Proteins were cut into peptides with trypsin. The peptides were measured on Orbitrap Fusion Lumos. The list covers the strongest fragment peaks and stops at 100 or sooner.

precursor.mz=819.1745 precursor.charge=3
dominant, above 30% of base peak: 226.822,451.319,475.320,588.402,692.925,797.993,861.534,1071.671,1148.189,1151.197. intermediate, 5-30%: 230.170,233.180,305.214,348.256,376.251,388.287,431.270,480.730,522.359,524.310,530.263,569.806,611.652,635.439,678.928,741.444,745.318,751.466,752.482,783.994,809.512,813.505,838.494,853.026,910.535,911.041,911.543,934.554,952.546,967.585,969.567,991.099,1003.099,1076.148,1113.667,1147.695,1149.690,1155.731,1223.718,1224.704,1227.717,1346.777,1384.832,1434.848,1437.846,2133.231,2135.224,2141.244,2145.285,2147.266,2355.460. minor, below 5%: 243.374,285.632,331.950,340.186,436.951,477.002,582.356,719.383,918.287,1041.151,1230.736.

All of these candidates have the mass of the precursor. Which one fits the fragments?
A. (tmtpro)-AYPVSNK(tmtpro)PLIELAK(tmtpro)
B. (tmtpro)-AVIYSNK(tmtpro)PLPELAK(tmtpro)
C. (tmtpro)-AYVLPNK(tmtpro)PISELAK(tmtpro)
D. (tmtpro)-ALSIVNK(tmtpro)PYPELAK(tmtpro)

B, (tmtpro)-AVIYSNK(tmtpro)PLPELAK(tmtpro).

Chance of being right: 0.99
Assignments: intact tag = 305.214, LPE internal = 340.186, a1 = 348.256, b1 = 376.251, y5 2+ = 431.270, y1 = 451.319, b2 = 475.320, y2 = 522.359, b3 = 588.402, y3 = 635.439, b7 2+ = 692.925, b8 2+ = 741.444, b4 = 751.466, y8 2+ = 752.482, b9 2+ = 797.993, y9 2+ = 809.512, precursor-NH3 3+ = 813.505, b5 = 838.494, y10 2+ = 853.026, y5 = 861.534, b11 2+ = 911.041, b11 2+ 13C = 911.543, y11 2+ = 934.554, b6 = 952.546, b12 2+ = 967.585, y12 2+ = 991.099, b13 2+ = 1003.099, y7 = 1071.671, b7 = 1384.832